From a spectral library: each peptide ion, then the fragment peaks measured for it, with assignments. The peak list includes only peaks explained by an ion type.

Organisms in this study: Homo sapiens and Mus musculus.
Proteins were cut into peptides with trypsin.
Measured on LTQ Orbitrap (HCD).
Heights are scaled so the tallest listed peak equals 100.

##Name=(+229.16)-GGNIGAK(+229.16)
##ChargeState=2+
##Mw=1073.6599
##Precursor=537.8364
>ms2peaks
230.170 <100> = whole tag
259.196 <6> = a1
287.191 <12> = b1
316.217 <6> = a2
344.213 <11> = b2
376.275 <38> = y1
430.260 <20> = a3
447.312 <15> = y2
458.255 <66> = b3
504.333 <60> = y3
529.323 <10> = parent-NH3++
543.344 <43> = a4
571.338 <32> = b4
617.417 <19> = y4
628.360 <34> = b5
671.402 <18> = a6
699.396 <20> = b6
731.459 <6> = y5
788.480 <12> = y6
END
Match probability: 99%

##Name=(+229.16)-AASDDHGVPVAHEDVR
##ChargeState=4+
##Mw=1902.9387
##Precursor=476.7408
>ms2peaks
110.071 <100> = Imm-H
158.092 <5> = y1-NH3
169.133 <17> = int. VP-CO
175.119 <23> = y1
195.087 <5> = int. HG
197.128 <9> = int. VP
209.103 <6> = int. AH
230.170 <17> = whole tag
257.160 <5> = y2-NH3
274.187 <89> = y2
301.207 <11> = b1
328.161 <10> = y5++
372.245 <5> = b2
382.135 <8> = int. HED
389.214 <8> = y3
404.693 <8> = b6-H2O++
413.698 <29> = b6++
433.204 <10> = b7-H2O++
442.209 <72> = b7++
453.172 <5> = int. AHED
491.743 <22> = b8++
518.256 <15> = y4
574.304 <22> = b4
649.292 <5> = int. PVAHED
655.314 <15> = y5
689.330 <58> = b5
726.351 <21> = y6
825.418 <7> = y7
922.470 <9> = y8
END
Match probability: 99%